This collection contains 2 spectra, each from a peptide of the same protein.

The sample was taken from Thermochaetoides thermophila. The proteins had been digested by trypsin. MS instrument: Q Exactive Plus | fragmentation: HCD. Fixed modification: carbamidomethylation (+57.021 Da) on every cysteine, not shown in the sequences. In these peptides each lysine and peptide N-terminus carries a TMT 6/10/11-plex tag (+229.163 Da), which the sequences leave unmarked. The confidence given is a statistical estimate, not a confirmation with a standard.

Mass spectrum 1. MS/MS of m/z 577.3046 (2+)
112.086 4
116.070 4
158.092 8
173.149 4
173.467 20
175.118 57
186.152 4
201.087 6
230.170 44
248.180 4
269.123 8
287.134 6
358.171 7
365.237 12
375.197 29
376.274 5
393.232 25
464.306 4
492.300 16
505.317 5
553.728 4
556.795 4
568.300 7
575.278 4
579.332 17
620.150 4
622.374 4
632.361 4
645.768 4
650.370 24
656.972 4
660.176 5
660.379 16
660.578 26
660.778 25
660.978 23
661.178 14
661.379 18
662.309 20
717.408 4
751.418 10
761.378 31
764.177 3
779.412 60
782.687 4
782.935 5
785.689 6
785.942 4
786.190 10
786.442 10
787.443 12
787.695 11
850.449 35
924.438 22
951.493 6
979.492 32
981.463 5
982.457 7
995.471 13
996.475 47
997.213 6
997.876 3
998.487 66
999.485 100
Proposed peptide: YVSAEAER
Conf.: very strong
Annotated peaks:
- 175.118: y1
- 375.197: y3
- 575.278: y5
- 662.309: y6
- 761.378: y7
- 393.232: b1
- 492.300: b2
- 579.332: b3
- 650.370: b4
- 779.412: b5
- 850.449: b6
- 979.492: b7
- 158.092: y1-NH3
- 287.134: y2-NH3
- 358.171: y3-NH3
- 632.361: b4-H2O
- 365.237: a1
- 464.306: a2
- 622.374: a4
- 751.418: a5
- 951.493: a7
- 568.300: precursor-H2O++
- 112.086: imm. R-NH3
- 230.170: tag ion

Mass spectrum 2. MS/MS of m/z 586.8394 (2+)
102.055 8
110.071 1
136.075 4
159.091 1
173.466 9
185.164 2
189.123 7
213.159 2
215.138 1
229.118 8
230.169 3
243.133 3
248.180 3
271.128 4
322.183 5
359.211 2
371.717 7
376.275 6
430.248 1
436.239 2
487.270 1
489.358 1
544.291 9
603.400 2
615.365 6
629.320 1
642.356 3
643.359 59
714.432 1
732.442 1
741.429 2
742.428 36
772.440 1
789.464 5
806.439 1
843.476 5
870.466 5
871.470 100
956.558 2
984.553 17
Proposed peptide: EAGGVVELVA
Conf.: very strong
Annotated peaks:
- 189.123: y2
- 359.211: b1
- 430.248: b2
- 487.270: b3
- 544.291: b4
- 643.359: b5
- 742.428: b6
- 871.470: b7
- 984.553: b8
- 615.365: a5
- 714.432: a6
- 843.476: a7
- 956.558: a8
- 185.164: int. LV-CO
- 213.159: int. LV
- 215.138: int. EL-CO
- 229.118: int. VE
- 243.133: int. EL
- 102.055: imm. E
- 230.169: tag ion

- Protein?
  Large ribosomal subunit protein uL15 (CTHT_0067510, G0SGT6, Chaetomium thermophilum).

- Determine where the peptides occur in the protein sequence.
  YVSAEAER (144-151), EAGGVVELVA (155-164).

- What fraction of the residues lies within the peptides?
  Sequence coverage is 11% (18 of 164 residues).